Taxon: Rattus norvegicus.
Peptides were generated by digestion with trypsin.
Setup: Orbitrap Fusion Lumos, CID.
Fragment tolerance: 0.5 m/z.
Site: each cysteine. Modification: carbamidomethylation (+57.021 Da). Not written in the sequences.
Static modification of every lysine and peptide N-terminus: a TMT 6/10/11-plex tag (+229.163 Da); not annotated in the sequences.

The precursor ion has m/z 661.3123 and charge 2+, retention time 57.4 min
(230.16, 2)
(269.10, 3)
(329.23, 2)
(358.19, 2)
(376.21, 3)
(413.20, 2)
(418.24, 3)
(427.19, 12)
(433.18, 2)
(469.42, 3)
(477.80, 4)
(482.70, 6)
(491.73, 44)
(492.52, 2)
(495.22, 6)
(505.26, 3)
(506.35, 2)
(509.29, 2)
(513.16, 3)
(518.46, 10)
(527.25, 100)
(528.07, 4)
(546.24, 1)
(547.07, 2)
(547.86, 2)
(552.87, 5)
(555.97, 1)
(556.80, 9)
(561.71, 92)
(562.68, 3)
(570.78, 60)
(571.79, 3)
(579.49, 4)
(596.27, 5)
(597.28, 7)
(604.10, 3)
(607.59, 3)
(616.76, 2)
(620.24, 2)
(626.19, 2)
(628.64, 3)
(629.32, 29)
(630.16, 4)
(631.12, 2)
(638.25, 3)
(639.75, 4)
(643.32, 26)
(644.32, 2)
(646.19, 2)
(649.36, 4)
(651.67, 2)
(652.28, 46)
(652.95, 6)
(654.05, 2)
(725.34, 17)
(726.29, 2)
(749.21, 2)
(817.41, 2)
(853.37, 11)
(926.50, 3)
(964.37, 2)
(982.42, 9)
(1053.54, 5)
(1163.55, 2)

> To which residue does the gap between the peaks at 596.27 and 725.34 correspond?
The residue matching the gap of 129.07 is glutamate (E), residue mass 129.04.

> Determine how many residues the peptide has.
Residue count: 9.

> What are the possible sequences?
QHTEQEASY (0.99)

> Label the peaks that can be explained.
269.10 -> y2; 358.19 -> b1; 427.19 -> b5(2+); 491.73 -> b6(2+); 495.22 -> b2; 527.25 -> b7(2+); 561.71 -> b8-H2O(2+); 570.78 -> b8(2+); 596.27 -> b3; 597.28 -> y5; 652.28 -> precursor-H2O(2+); 725.34 -> b4; 853.37 -> b5; 982.42 -> b6; 1053.54 -> b7

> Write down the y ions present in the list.
y2 and y5.